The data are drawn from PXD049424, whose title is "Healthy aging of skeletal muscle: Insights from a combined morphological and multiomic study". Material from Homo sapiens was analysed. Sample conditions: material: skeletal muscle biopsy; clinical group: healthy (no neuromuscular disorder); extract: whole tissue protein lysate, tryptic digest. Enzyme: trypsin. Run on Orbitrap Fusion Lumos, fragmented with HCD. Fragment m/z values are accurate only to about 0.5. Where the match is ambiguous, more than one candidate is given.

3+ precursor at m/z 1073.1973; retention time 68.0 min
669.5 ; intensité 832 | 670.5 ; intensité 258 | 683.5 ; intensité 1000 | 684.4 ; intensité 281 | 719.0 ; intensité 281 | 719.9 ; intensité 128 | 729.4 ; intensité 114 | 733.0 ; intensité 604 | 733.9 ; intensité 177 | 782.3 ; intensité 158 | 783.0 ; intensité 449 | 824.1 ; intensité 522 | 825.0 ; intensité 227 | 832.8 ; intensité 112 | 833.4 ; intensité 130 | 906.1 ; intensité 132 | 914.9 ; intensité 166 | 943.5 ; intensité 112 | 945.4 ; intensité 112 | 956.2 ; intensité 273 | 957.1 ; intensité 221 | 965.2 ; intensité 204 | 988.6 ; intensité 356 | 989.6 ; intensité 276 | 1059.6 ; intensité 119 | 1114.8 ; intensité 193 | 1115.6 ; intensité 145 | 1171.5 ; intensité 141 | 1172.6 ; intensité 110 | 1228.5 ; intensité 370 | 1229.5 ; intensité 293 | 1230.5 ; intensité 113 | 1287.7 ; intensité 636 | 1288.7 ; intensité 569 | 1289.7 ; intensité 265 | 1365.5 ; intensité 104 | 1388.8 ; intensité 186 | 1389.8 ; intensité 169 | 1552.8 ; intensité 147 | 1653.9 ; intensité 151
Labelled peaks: y9 988.6; y10 +A 1059.6; y12 +PM 1287.7; y13 +T 1388.8; y9 iso1 989.6; y12 iso1 1288.7; y13 iso1 1389.8
Plausible peptides: {"VQLDCRECPEGHVVTYTPMAPGNYLIAIK": "probable, 90%"}
Elemental formula: C142H225N37O42S3
Calculated monoisotopic mass: 3216.5770 Da
Share of listed intensity explained: 21%
Backbone bonds with an ion: 4 of 28
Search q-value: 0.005
Observed mass: 3216.570 Da
Residues the ladder does not order: V1-Y16, P18-M19, P21-K29